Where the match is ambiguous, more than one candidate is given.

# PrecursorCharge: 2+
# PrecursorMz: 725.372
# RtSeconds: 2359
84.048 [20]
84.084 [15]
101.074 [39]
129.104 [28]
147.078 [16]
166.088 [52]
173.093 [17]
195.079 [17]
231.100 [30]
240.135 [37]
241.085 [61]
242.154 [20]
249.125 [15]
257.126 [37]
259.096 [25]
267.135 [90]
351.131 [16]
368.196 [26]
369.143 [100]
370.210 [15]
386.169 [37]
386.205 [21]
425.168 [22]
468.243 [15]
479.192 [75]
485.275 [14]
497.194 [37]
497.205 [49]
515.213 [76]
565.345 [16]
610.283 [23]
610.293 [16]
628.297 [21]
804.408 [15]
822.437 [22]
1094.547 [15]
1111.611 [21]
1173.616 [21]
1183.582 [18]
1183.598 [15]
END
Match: EEQQIQEKVATF
Assignment confidence: confident
PTMs: none; Elemental formula: C63H100N16O23; Theoretical neutral mass: 1448.7147 Da; Matched intensity: 64%; Bonds covered: 6 of 11; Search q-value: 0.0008; Protein match: Serine/arginine repetitive matrix protein 2 (SRRM2, Q9UQ35); Taxon: Homo sapiens; Neutral mass: 1448.729 Da
What each peak is: 166.088 [y1], 267.135 [y2], 565.345 [y5], 822.437 [y7], 259.096 [b2], 515.213 [b4], 628.297 [b5], 1183.598 [b10], 249.125 [y2-H2O], 1173.616 [y10-H2O], 241.085 [b2-H2O], 369.143 [b3-H2O], 497.194 [b4-H2O], 610.283 [b5-H2O], 1094.547 [b9-H2O], 231.100 [a2], 173.093 [int AT], 257.126 [int QQ], 368.196 [int QEK-H2O], 370.210 [int QQI], 386.169 [int EQQ], 386.205 [int QEK], 485.275 [int QEKV]

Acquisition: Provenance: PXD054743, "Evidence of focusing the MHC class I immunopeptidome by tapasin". The sample was sourced from Homo sapiens. Recorded for this sample: strain: LCL 721.220; material: B-lymphoblast cell line; genotype: HLA-B*44:05 with tapasin; extract: MHC class I immunoaffinity purified peptides, acid eluted; fraction: 4. The spectra come from peptides that were not subjected to protease digestion. Spectrometer: TripleTOF 5600.